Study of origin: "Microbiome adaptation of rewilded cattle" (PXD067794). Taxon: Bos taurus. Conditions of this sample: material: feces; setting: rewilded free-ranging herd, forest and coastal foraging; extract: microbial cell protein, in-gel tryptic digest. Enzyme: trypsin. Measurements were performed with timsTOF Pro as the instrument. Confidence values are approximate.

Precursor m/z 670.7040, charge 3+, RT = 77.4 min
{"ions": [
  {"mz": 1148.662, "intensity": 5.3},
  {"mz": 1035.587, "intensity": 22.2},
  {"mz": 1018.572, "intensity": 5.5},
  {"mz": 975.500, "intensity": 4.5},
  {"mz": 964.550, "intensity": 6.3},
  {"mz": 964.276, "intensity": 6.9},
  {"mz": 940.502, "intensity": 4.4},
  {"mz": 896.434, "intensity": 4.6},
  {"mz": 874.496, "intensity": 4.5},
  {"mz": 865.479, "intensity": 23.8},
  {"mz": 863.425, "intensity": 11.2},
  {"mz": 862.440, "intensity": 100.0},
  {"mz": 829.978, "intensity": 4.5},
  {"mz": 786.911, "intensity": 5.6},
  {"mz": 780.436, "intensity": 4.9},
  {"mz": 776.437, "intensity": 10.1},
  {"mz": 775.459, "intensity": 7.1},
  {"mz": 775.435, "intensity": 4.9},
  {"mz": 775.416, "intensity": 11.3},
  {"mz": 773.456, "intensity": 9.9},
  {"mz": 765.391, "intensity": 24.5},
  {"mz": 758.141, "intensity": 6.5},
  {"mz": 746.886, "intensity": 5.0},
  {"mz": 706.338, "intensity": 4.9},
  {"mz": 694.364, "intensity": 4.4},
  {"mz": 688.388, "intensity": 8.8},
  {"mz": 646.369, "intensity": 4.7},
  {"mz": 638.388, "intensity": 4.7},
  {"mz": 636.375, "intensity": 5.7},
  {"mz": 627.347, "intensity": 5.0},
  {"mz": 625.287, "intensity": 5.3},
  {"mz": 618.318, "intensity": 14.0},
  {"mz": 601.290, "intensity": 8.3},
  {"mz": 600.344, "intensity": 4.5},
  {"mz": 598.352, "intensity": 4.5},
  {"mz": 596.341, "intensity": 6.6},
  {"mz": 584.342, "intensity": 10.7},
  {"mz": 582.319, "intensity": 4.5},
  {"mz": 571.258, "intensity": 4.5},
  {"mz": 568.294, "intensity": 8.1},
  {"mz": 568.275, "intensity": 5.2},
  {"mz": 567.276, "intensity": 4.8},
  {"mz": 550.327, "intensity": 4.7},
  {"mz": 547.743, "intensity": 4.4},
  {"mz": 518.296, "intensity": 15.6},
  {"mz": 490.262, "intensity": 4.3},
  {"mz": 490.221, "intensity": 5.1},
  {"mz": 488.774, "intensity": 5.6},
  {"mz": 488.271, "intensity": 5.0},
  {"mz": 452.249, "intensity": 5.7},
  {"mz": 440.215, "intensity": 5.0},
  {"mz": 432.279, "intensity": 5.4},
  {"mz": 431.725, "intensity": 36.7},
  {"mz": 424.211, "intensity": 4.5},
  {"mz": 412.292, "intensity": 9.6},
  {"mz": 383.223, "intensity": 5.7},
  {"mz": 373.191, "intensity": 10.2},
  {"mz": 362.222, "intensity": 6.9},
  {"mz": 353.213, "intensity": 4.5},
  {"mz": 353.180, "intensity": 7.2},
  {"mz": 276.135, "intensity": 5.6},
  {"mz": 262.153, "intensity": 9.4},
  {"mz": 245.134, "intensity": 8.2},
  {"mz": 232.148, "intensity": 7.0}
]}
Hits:
- (-17.03)-QLQVDGKLVALPFQLDSR - very strong, 99%
Mods: cyclisation to pyroglutamate on the N-terminus | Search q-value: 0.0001 | Source protein: Fc gamma binding protein (FCGBP, A0AAA9SGY6) | Location: 2149-2166 | Taxon: Bos taurus | Precursor neutral mass: 2009.090 Da | Order not shown by the fragments: Q1-Q3, G6-L8, L15-D16, S17-R18
Assignments: {"262.153": "y2", "276.135": "internal FQ", "353.180": "b3", "412.292": "internal KLVA", "431.725": "y7^2+", "452.249": "b4", "488.271": "y8^2+", "488.774": "y8^2+ 13C", "490.262": "y4", "518.296": "b10^2+", "567.276": "b5", "601.290": "y5-NH3", "618.318": "y5", "688.388": "b13-NH3^2+", "765.391": "y6", "862.440": "y7", "865.479": "b8", "964.550": "b9", "1018.572": "b10-NH3", "1035.587": "b10", "1148.662": "b11"}